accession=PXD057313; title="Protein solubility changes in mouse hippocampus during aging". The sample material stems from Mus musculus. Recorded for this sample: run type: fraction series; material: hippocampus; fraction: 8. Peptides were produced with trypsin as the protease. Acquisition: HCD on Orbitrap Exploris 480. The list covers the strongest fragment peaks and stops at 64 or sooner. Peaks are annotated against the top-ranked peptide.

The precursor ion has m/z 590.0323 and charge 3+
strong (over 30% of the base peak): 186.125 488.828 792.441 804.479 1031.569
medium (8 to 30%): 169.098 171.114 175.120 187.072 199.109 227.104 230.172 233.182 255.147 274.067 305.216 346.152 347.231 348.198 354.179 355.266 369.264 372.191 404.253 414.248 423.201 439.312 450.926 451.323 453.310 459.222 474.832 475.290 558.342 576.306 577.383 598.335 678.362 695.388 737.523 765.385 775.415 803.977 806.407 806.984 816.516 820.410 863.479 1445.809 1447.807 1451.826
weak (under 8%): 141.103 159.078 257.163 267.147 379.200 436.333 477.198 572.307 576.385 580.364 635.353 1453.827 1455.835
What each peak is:
y1 175.12
y4 414.25
y6 598.34
y7 695.39
y7^2+ 348.20
y8 792.44
y9 863.48
y11 1031.57
b1 737.52
b1^2+ 369.26
b3^2+ 453.31
b4^2+ 488.83
y7-NH3 678.36
y8-NH3 775.42
internal PPPS 379.20
whole tag 305.22
Putative peptide: (+304.21)-K(+304.21)PAAPPPSPAAR (confidence 99%)
Modifications: a TMTpro tag on the N-terminus and a TMTpro tag on K1
Calculated mass: 1767.0652 Da
Precursor mass error: +5.6 ppm
Matched intensity: 40%
Backbone bonds with an ion: 7 of 11
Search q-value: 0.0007
Source protein: Centrosomal protein of 170 kDa protein B (Cep170b, Q80U49)
Protein positions: 1068-1079
Taxon: Mus musculus
Order taken from the database: P2-A3, P7-S8, P9-A11